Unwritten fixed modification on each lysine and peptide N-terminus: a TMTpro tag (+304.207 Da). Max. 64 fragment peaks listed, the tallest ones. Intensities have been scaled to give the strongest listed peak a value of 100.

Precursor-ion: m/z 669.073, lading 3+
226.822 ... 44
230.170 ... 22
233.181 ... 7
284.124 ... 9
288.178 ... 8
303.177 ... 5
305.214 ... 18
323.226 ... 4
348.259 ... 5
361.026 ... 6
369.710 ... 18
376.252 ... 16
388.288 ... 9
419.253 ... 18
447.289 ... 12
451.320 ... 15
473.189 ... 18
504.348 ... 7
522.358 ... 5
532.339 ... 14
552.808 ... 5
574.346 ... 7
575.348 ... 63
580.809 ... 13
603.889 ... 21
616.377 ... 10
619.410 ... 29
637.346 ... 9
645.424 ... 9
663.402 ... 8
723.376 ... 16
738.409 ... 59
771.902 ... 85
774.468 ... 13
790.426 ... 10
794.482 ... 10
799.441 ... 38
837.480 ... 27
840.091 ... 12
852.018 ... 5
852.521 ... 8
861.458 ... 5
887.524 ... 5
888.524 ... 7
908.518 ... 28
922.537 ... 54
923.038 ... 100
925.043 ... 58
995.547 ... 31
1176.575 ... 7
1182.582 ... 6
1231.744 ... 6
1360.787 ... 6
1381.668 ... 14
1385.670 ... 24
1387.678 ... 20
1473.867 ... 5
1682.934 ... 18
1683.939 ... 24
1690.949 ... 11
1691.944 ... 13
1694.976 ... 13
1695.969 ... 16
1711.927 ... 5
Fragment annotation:
m/z 303.177: y2
m/z 799.441: y7
m/z 1231.744: y8
m/z 616.377: y8++
m/z 1360.787: y9
m/z 1473.867: y10
m/z 419.253: b1
m/z 532.339: b2
m/z 645.424: b3
m/z 774.468: b4
m/z 603.889: b5++
m/z 852.018: b10++
m/z 504.348: a2
m/z 663.402: p-NH3+++
m/z 305.214: intact tag
m/z 852.521: b10++ isotope
Interpretation: NILEKPSLAQQR
Match probability: 90%
Mods: only the fixed ones | Matched intensity: 16% | Protein: Putative membrane-bound mannosyltransferase (Bd1123, Q6MNV7) | Protein's organism: Bdellovibrio bacteriovorus | Measured neutral mass: 2004.197 Da

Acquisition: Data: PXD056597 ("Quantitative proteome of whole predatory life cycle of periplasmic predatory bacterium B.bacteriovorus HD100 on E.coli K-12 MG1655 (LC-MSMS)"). The sample derives from Bdellovibrio bacteriovorus HD100. Conditions of this sample: strain: HD100 and K-12 MG1655; material: cell pellet; genotype: wild type; medium: Ca/HEPES buffer. Digestion was done with trypsin. Instrument used: Orbitrap Fusion Lumos.